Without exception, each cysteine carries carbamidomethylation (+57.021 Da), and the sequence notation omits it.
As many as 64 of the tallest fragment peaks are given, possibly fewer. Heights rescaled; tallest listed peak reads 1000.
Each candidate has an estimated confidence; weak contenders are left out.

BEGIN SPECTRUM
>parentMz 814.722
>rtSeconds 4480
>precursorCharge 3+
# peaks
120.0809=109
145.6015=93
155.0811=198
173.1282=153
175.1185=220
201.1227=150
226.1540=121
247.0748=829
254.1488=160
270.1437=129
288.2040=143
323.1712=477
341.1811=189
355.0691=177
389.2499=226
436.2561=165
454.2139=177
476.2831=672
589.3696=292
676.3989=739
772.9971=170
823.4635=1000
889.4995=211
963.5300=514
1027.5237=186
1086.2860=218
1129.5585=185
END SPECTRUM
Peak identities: 120.0809 imm. F; 155.0811 internal PG; 173.1282 internal SI-CO; 175.1185 y1; 201.1227 internal SI; 247.0748 b2; 254.1488 internal PGV; 288.2040 y2; 341.1811 internal PGVS; 389.2499 y3; 476.2831 y4; 589.3696 y5; 676.3989 y6; 823.4635 y7; 963.5300 y9-CH4SO; 1027.5237 y9
Match: MDLPGVSIADEGETGM[Oxidation]FSLSTIR 0.90
Chemical formula: C103H168N26O38S2
Monoisotopic mass: 2441.1454 Da
Intensity explained: 73%
Bond coverage: 9 of 22
Order taken from the database: M1-D2, L3-T14, G15-M16

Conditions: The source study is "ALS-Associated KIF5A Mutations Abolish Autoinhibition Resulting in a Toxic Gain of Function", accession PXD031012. The sample originates from Homo sapiens. The study asks how ALS-linked KIF5A mutations causing exon 27 skipping alter the motor protein's function and interactions. V5-tagged wild-type KIF5A or the ALS mutant lacking exon 27 was expressed in a neuroblastoma cell line, immunoprecipitated, and its interacting proteins were identified by LC-MS/MS. The sample: strain: SK-N-AS; material: cell lysate; genotype: V5-KIF5A wild type; treatment: anti-V5 immunoprecipitation; time: 24 h after transfection; extract: V5 immunoprecipitate eluate; method: nanoLC C18, positive mode, DDA, Q Exactive. Digestion of the proteins employed trypsin.